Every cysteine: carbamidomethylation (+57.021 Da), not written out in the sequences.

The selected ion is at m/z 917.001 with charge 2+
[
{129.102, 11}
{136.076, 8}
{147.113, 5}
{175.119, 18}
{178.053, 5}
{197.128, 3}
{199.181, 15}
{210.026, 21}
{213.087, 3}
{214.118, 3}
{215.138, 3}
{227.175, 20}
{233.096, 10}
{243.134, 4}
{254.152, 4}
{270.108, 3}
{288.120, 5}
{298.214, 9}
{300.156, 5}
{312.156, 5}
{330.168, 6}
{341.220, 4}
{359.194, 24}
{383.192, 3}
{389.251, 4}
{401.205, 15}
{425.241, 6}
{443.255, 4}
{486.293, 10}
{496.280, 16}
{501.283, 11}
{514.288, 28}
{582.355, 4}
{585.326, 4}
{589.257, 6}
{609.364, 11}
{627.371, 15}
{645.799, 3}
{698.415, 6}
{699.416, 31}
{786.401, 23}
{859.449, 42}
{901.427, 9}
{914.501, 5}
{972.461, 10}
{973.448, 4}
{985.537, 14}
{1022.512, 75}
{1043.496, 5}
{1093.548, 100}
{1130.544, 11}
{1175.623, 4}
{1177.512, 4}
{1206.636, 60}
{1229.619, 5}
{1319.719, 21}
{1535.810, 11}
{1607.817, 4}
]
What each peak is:
y1+ +R	175.12
y3+ +TL	389.25
y6+ +PNV	699.42
y7+ +C	859.45
y8+ +Y	1022.51
y9+ +A	1093.55
y10+ +L	1206.64
y11+ +L	1319.72
b2+ +IL	227.18
b3+ +A	298.21
b5+ +SE	514.29
b6+ +L	627.37
b5-H2O+	496.28
b6-H2O+	609.36
a2+	199.18
a5+	486.29
internal TL-H2O	197.13
internal NV	214.12
internal TL	215.14
internal EL	243.13
internal ASE-H2O	270.11
internal ASE	288.12
internal SEL-H2O	312.16
internal SEL	330.17
internal LASE	401.21
imm Y	136.08
Rank 1: ILASELLAYCPNVTLR (99%)
Chemical formula: C82H137N21O24S
Intensity explained: 68%
Backbone bonds with an ion: 10 of 15
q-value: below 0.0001
Observed mass: 1831.987 Da

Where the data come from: Protein digestion was performed with trypsin. Acquisition was done on Q Exactive.